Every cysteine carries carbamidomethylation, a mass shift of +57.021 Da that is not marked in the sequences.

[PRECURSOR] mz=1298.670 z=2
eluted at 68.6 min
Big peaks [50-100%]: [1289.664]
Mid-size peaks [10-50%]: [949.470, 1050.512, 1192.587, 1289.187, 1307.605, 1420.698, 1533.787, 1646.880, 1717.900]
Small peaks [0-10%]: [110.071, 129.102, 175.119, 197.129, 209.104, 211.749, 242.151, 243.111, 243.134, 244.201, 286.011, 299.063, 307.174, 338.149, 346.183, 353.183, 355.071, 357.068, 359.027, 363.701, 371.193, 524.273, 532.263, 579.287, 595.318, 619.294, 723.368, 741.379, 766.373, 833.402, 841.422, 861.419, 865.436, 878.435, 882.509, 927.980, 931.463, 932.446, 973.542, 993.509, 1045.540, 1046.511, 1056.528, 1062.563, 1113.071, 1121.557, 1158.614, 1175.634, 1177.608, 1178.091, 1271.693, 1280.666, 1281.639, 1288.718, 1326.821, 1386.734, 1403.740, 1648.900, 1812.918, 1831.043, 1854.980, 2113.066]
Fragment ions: 175.119 (y1), 346.183 (y4), 532.263 (y5), 619.294 (y6), 766.373 (y7), 865.436 (y8), 993.509 (y9), 1050.512 (y10), 1121.557 (y11), 1192.587 (y12), 1307.605 (y13), 1420.698 (y14), 1533.787 (y15), 1646.880 (y16), 1717.900 (y17), 1854.980 (y18), 927.980 (y18++), 1056.528 (y21++), 1113.071 (y22++), 1177.608 (y23++), 242.151 (b2), 371.193 (b3), 741.379 (b7), 878.435 (b8), 949.470 (b9), 1062.563 (b10), 1175.634 (b11), 1288.718 (b12), 1403.740 (b13), 353.183 (b3-H2O), 524.273 (b5-NH3), 595.318 (b6-NH3), 723.368 (b7-H2O), 861.419 (b8-NH3), 931.463 (b9-H2O), 932.446 (b9-NH3), 1045.540 (b10-NH3), 1158.614 (b11-NH3), 1271.693 (b12-NH3), 1386.734 (b13-NH3), 1812.918 (b18-NH3), 1289.187 (precursor-H2O++), 1289.664 (precursor-NH3++), 209.104 (internal HA), 243.134 (internal LE), 338.149 (internal AEH), 110.071 (immonium H)
ID: QLELGAEHALLLDAAGQVFSWGGGR as its M+1 isotope, very likely, 90%
PTMs: none | Theoretical neutral mass: 2594.3241 Da | Bond coverage: 19 of 24 | Measured neutral mass: 2595.325 Da (M+1 peak)

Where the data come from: The sample originates from Homo sapiens. The protein sample was treated with trypsin for digestion. The experiment used HCD for fragmentation.